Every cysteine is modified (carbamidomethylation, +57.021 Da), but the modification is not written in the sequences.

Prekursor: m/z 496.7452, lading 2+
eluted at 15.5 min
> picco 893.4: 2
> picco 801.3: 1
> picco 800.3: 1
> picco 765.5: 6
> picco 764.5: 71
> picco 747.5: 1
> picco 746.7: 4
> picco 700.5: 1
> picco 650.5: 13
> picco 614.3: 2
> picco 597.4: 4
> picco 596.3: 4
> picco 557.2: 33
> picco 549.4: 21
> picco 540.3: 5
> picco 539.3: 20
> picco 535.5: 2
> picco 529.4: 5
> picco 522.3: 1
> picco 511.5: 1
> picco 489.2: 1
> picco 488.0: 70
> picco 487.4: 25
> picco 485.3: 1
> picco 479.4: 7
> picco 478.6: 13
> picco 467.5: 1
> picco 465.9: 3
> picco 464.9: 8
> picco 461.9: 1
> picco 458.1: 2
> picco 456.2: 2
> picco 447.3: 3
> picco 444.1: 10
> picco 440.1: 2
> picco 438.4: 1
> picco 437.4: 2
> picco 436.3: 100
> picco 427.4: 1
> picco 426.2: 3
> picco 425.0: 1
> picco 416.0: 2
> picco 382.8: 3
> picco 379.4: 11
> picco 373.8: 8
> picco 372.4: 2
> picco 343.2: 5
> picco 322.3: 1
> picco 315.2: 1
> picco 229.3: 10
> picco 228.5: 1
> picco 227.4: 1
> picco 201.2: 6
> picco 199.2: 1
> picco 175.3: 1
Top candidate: VENTLGGM(+15.99)R, 0.99
Modifications: oxidation on M8
Chemical formula: C39H69N13O15S
Precursor mass error: +0.2 ppm
Share of listed intensity explained: 73%
Backbone bonds with an ion: 6 of 8
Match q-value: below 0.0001
Measured neutral mass: 991.476 Da
Order taken from the database: G7-R9
Identified fragments:
* 201.2 = a2+
* 229.3 = b2+
* 343.2 = b3+
* 373.8 = y7-H2O++
* 379.4 = y3+
* 382.8 = y7++
* 426.2 = b4-H2O+
* 436.3 = y4+
* 437.4 = y4+ isotope
* 444.1 = b4+
* 447.3 = y8++
* 488.0 = p-H2O++
* 529.4 = a5+
* 539.3 = b5-H2O+
* 549.4 = y5+
* 596.3 = b6-H2O+
* 650.5 = y6+
* 764.5 = y7+
* 765.5 = y7+ isotope
* 893.4 = y8+

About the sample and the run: Sample source (organism): Verticillium longisporum. The study compares the secreted proteins (exoproteome) of the vascular plant pathogen Verticillium longisporum grown in different media, including non-plant media, pectin-rich simulated xylem medium and xylem sap extracted from Brassica napus. Pre-grown mycelium was shifted into each medium for four days, and supernatant proteins were analysed by gel-based label-free LC-MS/MS. Conditions of this sample: strain: Vl43; material: culture supernatant (exoproteome); medium: simulated xylem medium; time: 4 days in test medium after 4 days pre-culture. Enzyme used for proteolysis: trypsin. MS/MS on LTQ Orbitrap Velos, fragmentation by CID. Fragment masses are of low resolution, good to about 0.5 m/z.